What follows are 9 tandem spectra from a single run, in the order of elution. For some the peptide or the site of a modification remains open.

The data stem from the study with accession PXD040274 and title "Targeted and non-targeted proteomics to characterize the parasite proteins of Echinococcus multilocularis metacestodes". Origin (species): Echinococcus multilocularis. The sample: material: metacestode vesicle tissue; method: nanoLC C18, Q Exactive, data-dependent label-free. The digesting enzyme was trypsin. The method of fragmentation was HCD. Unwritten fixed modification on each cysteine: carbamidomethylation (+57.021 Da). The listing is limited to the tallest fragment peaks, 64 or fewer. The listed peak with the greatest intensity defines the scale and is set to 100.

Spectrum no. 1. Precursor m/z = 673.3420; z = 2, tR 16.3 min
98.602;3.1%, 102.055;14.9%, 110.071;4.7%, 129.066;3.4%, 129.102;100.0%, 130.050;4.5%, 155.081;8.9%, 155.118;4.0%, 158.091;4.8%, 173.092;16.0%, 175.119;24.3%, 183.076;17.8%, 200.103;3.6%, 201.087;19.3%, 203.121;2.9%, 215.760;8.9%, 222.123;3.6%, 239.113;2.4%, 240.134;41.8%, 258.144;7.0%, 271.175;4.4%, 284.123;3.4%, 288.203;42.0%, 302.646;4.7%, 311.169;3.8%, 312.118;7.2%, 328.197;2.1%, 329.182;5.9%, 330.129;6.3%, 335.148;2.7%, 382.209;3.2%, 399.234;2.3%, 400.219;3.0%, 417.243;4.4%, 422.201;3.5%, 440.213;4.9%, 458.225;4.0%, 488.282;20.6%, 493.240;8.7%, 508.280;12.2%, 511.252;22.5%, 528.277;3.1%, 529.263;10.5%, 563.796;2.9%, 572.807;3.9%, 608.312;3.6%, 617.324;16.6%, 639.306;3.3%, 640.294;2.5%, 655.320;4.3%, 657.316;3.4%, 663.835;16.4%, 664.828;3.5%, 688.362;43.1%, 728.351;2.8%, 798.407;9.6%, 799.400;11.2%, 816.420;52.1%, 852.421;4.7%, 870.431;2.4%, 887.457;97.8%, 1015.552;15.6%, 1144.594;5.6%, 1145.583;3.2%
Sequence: EAEKAQAEAELR selected as M+1, confident
Modifications: none | Monoisotopic mass: 1343.6681 Da | Explained intensity: 75%
Labelled peaks:
- y8, 887.457
- y7, 816.420
- y6, 688.362
- y2, 288.203
- internal EK-H2O, 240.134
- y1, 175.119
- b5-H2O, 511.252
- y4, 488.282
- b2, 201.087
- b2-H2O, 183.076
- y5, 617.324
- precursor-H2O++, 663.835
- a2, 173.092
- y9, 1015.552
- a1, 102.055
- y9++, 508.280
- y7-NH3, 799.400
- b5, 529.263
- y7-H2O, 798.407
- b3-H2O, 312.118
- internal EK, 258.144
- b3, 330.129
- internal AEK, 329.182
- y10, 1144.594
- b4-H2O, 440.213
- y1-NH3, 158.091
- y2-NH3, 271.175
- y3, 417.243
- b4, 458.225
- internal AEK-H2O, 311.169
- internal AQ, 200.103
- b6, 657.316
- b6-H2O, 639.306
- y3-NH3, 400.219
- y10-H2O++, 563.796
- b7, 728.351
- b6-NH3, 640.294
- y8-NH3, 870.431
- y3-H2O, 399.234
- internal KAQ, 328.197

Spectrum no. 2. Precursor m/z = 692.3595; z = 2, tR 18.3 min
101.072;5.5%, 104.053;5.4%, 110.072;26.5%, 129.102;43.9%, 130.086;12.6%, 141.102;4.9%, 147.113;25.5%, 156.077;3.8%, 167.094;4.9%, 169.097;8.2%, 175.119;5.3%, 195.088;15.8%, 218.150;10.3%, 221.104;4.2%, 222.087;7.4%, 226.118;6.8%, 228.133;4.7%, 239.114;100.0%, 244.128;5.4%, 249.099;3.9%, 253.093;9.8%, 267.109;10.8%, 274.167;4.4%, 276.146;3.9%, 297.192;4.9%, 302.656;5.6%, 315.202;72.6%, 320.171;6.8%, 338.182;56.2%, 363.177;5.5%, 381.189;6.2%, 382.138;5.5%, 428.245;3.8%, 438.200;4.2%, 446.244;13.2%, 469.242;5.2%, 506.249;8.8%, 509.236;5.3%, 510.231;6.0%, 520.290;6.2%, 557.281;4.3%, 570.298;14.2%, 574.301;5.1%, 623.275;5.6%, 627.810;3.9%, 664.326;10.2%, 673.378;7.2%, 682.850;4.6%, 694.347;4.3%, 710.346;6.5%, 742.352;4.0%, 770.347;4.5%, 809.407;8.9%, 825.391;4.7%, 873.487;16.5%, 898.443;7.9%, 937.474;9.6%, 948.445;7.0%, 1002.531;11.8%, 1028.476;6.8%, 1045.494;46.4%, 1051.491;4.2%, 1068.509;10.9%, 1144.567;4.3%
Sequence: KDHESIVQMPAK selected as M+1, confident
Modifications: none | Monoisotopic mass: 1381.7024 Da | Explained intensity: 65%
Labelled peaks:
- internal HE-CO, 239.114
- y3, 315.202
- y1-H2O, 129.102
- H immonium, 110.072
- y1, 147.113
- y8, 873.487
- y10++, 570.298
- y4, 446.244
- y1-NH3, 130.086
- y9, 1002.531
- b9, 1068.509
- internal HE, 267.109
- y2, 218.150
- internal DH, 253.093
- b8, 937.474
- internal PA, 169.097
- b2-H2O, 226.118
- b6, 710.346
- b3, 381.189
- b4, 510.231
- Q immonium, 101.072
- internal DHE, 382.138
- b3-H2O, 363.177
- M immonium, 104.053
- b2, 244.128
- b8++, 469.242
- y5, 574.301
- y3-H2O, 297.192
- internal PA-CO, 141.102
- internal VQ, 228.133
- precursor-H2O++, 682.850
- b9-NH3, 1051.491
- y11++, 627.810
- internal HE-H2O, 249.099
- y8-H2O++, 428.245

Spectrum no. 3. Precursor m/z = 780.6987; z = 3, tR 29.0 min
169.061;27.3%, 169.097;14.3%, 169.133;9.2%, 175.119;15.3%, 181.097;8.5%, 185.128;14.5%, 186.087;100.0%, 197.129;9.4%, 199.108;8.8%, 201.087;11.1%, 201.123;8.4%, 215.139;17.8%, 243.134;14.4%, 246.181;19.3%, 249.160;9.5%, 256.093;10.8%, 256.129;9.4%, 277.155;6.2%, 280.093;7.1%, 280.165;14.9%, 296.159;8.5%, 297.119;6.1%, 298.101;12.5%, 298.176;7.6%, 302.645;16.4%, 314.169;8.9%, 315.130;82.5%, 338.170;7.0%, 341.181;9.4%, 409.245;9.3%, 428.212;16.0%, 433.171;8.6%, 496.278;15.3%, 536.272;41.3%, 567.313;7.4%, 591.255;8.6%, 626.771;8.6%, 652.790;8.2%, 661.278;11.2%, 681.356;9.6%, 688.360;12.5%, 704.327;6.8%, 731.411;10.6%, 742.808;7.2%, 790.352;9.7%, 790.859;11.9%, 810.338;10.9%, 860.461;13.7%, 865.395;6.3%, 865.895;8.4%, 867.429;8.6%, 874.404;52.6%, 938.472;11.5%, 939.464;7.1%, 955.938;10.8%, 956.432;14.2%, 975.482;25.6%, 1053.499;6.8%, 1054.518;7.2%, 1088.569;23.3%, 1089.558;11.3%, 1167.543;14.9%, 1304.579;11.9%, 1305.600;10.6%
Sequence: NAELYPASSTHNDAWNASYVK selected as M+2, confident
Modifications: none | Monoisotopic mass: 2337.0662 Da | Explained intensity: 60%
Labelled peaks:
- b2, 186.087
- b3, 315.130
- y16++, 874.404
- b2-NH3, 169.061
- y2, 246.181
- internal EL-CO, 215.139
- b4, 428.212
- y4, 496.278
- y10, 1167.543
- internal EL, 243.134
- internal PA, 169.097
- y17++ isotope, 956.432
- b3-NH3, 298.101
- y14++ isotope, 790.859
- y8, 938.472
- internal AE, 201.087
- y17++, 955.938
- y14++, 790.352
- y6, 681.356
- internal LY-CO, 249.160
- y6++, 341.181
- internal PAS, 256.129
- y3, 409.245
- internal AEL, 314.169
- y7, 867.429
- internal AEL-H2O, 296.159
- y16-NH3++, 865.895
- y5, 567.313
- y9, 1053.499
- y16-H2O++, 865.395
- internal LY, 277.155
- b3-H2O, 297.119

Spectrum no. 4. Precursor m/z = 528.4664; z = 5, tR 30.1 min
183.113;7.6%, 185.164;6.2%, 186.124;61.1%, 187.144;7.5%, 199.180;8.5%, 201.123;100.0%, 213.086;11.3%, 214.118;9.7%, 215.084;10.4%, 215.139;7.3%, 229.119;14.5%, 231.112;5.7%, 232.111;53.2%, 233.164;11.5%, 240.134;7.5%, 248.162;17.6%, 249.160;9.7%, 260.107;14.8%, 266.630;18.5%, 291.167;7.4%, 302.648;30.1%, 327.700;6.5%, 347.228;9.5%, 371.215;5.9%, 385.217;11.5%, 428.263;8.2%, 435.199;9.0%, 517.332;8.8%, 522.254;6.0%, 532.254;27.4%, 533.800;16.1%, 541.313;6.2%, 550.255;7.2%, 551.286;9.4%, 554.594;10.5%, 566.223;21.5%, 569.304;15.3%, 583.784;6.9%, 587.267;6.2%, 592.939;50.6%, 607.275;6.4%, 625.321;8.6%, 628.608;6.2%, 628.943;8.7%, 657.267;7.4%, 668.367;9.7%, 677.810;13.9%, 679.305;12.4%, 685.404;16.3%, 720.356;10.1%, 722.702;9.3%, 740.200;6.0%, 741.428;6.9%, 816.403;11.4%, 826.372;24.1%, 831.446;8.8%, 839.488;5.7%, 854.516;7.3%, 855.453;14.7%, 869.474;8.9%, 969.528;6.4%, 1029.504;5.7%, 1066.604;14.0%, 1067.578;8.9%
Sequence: NVCVWGNHSNKQFPDLSHAVVTK selected as M+1, probable
Modifications: only the fixed ones | Monoisotopic mass: 2636.2918 Da | Explained intensity: 22%
Labelled peaks:
- a2, 186.124
- b14-NH3++, 826.372
- y2, 248.162
- y10++, 533.800
- y10, 1066.604
- b2, 214.118
- y3, 347.228
- y5, 517.332
- y4-NH3++, 215.139
- y8, 854.516
- y7, 741.428
- y6++, 327.700
- y9, 969.528
- y7++, 371.215

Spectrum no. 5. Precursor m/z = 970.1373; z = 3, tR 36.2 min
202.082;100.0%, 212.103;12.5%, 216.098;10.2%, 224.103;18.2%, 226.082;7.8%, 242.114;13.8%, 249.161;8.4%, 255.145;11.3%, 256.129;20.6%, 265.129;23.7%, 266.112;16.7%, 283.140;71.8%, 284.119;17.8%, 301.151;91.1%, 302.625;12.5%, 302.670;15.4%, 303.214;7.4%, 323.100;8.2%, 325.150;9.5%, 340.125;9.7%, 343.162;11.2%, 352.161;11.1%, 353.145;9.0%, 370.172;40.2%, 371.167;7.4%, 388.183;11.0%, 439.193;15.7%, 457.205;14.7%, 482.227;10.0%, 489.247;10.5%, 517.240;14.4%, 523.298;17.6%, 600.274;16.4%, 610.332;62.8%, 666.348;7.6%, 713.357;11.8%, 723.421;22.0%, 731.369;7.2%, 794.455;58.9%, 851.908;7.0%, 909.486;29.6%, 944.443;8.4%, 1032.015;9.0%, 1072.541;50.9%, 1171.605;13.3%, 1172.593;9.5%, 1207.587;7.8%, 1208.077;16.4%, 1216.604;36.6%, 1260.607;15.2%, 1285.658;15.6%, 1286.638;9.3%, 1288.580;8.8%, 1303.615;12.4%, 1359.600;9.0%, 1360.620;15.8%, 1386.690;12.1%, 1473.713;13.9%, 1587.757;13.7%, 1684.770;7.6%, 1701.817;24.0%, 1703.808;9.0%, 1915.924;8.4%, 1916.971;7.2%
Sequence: NSVSSPGSQFTINNSTNVYDAISGYRK selected as M+2, confident
Modifications: none | Monoisotopic mass: 2905.3842 Da | Explained intensity: 69%
Labelled peaks:
- b2, 202.082
- b3, 301.151
- b3-H2O, 283.140
- y5, 610.332
- y7, 794.455
- y9, 1072.541
- b4-H2O, 370.172
- y22++, 1216.604
- y8, 909.486
- y15, 1701.817
- y6, 723.421
- internal SPG-H2O, 224.103
- b3-NH3, 284.119
- y4, 523.298
- y22-NH3++, 1208.077
- y11, 1285.658
- b5-H2O, 457.205
- internal PGSQF, 517.240
- y13, 1473.713
- internal SPG, 242.114
- y14, 1587.757
- y10, 1171.605
- y24++, 1303.615
- y12, 1386.690
- b4, 388.183
- internal SQ, 216.098
- y18++, 1032.015
- y17, 1915.924
- y22-H2O++, 1207.587
- y15-NH3, 1684.770
- y2, 303.214

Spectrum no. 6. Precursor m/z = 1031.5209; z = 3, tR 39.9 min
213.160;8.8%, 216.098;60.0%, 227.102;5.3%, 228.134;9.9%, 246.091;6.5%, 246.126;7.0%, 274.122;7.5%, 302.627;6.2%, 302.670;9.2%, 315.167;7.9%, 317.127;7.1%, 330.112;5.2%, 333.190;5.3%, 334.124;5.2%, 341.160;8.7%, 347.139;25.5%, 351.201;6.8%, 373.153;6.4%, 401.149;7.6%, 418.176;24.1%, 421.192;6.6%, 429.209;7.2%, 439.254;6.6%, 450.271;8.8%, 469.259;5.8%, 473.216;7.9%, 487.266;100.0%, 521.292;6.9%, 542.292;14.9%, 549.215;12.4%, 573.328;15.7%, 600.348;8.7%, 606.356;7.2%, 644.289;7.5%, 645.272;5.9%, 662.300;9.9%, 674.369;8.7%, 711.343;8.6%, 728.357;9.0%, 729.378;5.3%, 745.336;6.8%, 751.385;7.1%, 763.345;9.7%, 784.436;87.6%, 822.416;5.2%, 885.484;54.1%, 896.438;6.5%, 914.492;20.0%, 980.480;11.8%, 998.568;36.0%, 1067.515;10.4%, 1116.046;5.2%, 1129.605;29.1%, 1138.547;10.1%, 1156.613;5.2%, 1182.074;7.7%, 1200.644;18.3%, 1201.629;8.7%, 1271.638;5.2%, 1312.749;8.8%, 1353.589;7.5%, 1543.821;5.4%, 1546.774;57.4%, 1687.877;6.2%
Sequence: NISNIWPPGVVGVSDETSVASGTATETSSVK selected as M+3, probable
Modifications: none | Monoisotopic mass: 3088.5201 Da | Explained intensity: 11%
Labelled peaks:
- b5, 542.292
- y10, 980.480
- y11, 1067.515
- y12, 1138.547
- b2, 228.134
- b6-NH3, 711.343
- b3, 315.167
- b4, 429.209
- y7, 751.385
- y5, 521.292
- y8, 822.416

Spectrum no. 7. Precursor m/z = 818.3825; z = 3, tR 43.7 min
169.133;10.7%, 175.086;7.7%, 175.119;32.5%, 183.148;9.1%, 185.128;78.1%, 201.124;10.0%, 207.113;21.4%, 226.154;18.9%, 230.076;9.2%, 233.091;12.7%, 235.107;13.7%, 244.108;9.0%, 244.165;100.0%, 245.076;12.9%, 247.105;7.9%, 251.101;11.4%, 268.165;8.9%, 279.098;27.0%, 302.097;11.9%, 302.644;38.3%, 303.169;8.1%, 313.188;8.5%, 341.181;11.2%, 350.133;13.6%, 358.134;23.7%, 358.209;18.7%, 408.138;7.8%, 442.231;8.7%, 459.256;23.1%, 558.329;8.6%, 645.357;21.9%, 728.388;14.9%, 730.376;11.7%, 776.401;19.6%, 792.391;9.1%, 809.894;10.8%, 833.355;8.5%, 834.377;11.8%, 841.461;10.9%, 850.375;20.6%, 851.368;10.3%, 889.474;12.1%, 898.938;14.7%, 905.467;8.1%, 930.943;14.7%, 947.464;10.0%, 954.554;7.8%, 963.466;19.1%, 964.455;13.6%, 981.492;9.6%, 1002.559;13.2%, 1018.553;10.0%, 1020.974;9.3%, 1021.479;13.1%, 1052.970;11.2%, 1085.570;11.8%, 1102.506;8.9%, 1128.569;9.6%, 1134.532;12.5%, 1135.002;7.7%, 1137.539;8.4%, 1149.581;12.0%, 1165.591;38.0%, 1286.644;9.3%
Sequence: IAYDEGWMAEHM[Oxidation]LIMSVTNPK selected as M+1, likely; IAYDEGWMAEHMLIM[Oxidation]SVTNPK selected as M+1, unlikely; IAYDEGWM[Oxidation]AEHMLIMSVTNPK selected as M+1, unlikely
Labelled peaks under the best match:
- y2, 244.165
- b2, 185.128
- y4, 459.256
- y6, 645.357
- y7, 776.401
- y2-H2O, 226.154
- y3, 358.209
- y16++, 930.943
- y16-CH4SO++, 898.938
- internal AYD, 350.133
- y9, 1002.559
- y18-CH4SO++ isotope, 1021.479
- y19++, 1134.532
- y8, 889.474
- y10, 1149.581
- internal DEG, 302.097
- y3-NH3, 341.181
- y18++, 1052.970
- y18-CH4SO++, 1020.974
- y11, 1286.644
- y19-CH4SO++, 1102.506
- y4-NH3, 442.231
- y5, 558.329
- internal YDE, 408.138

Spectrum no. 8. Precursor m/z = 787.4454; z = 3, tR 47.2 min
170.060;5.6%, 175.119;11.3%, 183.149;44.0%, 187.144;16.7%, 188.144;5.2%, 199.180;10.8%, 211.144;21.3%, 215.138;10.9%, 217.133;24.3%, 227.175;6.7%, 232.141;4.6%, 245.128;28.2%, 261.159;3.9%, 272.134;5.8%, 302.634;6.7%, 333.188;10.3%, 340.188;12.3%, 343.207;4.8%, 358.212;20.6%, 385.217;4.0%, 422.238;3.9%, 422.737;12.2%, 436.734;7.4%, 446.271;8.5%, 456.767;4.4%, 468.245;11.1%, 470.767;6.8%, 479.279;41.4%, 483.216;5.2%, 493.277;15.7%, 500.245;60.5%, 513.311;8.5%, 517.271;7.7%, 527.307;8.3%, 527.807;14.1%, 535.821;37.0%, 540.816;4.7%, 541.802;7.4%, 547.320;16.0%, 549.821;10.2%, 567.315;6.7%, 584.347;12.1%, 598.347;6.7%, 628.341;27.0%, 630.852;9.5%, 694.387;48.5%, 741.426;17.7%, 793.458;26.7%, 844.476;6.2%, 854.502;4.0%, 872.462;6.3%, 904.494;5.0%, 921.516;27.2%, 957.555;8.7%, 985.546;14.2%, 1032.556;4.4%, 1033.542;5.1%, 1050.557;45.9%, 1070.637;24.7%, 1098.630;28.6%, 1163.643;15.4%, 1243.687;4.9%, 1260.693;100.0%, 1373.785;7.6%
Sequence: RDLDKPFLLPIEQVFTITGR selected as M+2, confident
Modifications: none | Monoisotopic mass: 2357.3107 Da | Explained intensity: 79%
Labelled peaks:
- y11, 1260.693
- b4, 500.245
- y6, 694.387
- y9, 1050.557
- internal LP-CO, 183.149
- b9, 1098.630
- internal PF, 245.128
- y8, 921.516
- b5, 628.341
- y7, 793.458
- a9, 1070.637
- internal PF-CO, 217.133
- internal LP, 211.144
- internal PFL, 358.212
- internal TI-CO, 187.144
- y5, 547.320
- b8++, 493.277
- y10, 1163.643
- b8, 985.546
- internal PIE, 340.188
- y1, 175.119
- internal PIEQ, 468.245
- internal TI, 215.138
- internal LL-CO, 199.180
- y3, 333.188
- b9++, 549.821
- y11++, 630.852
- a8, 957.555
- y4, 446.271
- y9-NH3++, 517.271
- y12, 1373.785
- b7++, 436.734
- internal LL, 227.175
- internal PIEQV, 567.315
- b10++, 598.347
- b7, 872.462
- b2, 272.134
- b4-NH3, 483.216
- y8-NH3, 904.494
- b9-H2O++, 540.816
- y2, 232.141
- y9-H2O, 1032.556
- b3, 385.217
- internal FL, 261.159

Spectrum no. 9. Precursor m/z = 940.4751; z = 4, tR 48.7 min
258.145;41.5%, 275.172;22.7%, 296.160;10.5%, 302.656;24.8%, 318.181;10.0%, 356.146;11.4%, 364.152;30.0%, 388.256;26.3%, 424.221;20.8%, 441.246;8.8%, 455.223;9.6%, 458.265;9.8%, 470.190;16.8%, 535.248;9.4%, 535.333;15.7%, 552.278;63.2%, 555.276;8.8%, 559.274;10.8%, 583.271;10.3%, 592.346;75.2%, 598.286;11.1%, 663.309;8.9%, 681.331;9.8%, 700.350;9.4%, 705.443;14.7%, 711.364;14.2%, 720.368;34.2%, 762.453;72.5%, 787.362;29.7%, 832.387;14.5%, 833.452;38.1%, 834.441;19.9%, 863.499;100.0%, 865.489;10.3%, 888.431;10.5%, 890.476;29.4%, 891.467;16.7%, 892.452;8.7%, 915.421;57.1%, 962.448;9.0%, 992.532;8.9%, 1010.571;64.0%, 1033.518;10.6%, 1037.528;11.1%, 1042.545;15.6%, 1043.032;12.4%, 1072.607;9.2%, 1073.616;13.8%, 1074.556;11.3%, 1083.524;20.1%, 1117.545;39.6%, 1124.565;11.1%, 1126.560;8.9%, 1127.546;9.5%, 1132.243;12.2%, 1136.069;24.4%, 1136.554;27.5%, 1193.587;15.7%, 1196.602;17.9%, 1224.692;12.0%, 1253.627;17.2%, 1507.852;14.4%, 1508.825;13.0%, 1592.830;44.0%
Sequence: SFEPPTQQPAIGFSSVESFKPEENLFTGIGFLQK selected as M+2, probable
Modifications: none | Monoisotopic mass: 3755.8723 Da | Explained intensity: 59%
Labelled peaks:
- y8, 863.499
- y5, 592.346
- y7, 762.453
- y9, 1010.571
- internal PPTQQ, 552.278
- b8, 915.421
- y14, 1592.830
- y2-NH3, 258.145
- b3, 364.152
- b7, 787.362
- y3, 388.256
- y2, 275.172
- internal PPTQ, 424.221
- b10, 1083.524
- b11, 1196.602
- b12, 1253.627
- internal PEEN, 470.190
- y4, 535.333
- y18++, 1042.545
- y6, 705.443
- internal PEE, 356.146
- y28+++, 1033.518
- internal PPT, 296.160
- internal PEENL, 583.271
- internal IGF, 318.181
- internal PTQQ, 455.223